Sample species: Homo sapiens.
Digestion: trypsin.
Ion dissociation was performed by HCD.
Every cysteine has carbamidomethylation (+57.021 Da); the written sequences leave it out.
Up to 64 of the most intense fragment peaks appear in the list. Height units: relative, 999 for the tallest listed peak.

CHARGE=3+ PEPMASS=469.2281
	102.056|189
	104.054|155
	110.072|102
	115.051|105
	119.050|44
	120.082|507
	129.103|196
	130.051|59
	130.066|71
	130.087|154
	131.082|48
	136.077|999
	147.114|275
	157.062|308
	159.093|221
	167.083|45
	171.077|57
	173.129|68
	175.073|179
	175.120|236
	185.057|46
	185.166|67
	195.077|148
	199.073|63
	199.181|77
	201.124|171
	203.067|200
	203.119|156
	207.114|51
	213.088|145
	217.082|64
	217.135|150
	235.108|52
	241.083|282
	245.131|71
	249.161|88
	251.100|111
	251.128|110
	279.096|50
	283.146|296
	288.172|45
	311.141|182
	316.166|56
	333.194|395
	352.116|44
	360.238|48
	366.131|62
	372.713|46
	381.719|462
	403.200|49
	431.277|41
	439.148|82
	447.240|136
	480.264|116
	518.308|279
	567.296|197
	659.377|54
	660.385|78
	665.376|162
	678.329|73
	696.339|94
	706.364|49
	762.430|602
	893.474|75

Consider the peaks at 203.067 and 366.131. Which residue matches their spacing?
A gap of 163.064 fits tyrosine (Y), residue mass 163.063.

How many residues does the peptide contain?
12 residues long.

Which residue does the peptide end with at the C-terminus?
Arginine (R).

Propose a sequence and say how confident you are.
  SDYFMPFSAGKR | 99%

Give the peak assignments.
y1 (175.120), y3 (360.238), y4 (431.277), y5 (518.308), y6 (665.376), y6++ (333.194), y7 (762.430), y7++ (381.719), y8 (893.474), y8++ (447.240), b2 (203.067), b3 (366.131), y7-H2O++ (372.713), b2-H2O (185.057), a2 (175.073), int FS-CO (207.114), int PF-CO (217.135), int FS (235.108), int PF (245.131), int YF-CO (283.146), int YF (311.141), int PFSA (403.200), imm(M) (104.054), imm(F) (120.082), imm(Y) (136.077)

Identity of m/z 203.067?
The ion at m/z 203.067 is b2, corresponding to the first 2 residues (SD), charge 1+.

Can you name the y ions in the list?
y1, y3, y4, y5, y6, y7 and y8.

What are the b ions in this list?
b2 and b3.

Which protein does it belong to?
Cytochrome P450 2C8 (CYP2C8, P10632), residues 422 to 433; the same sequence is also encoded elsewhere (other genes: 1).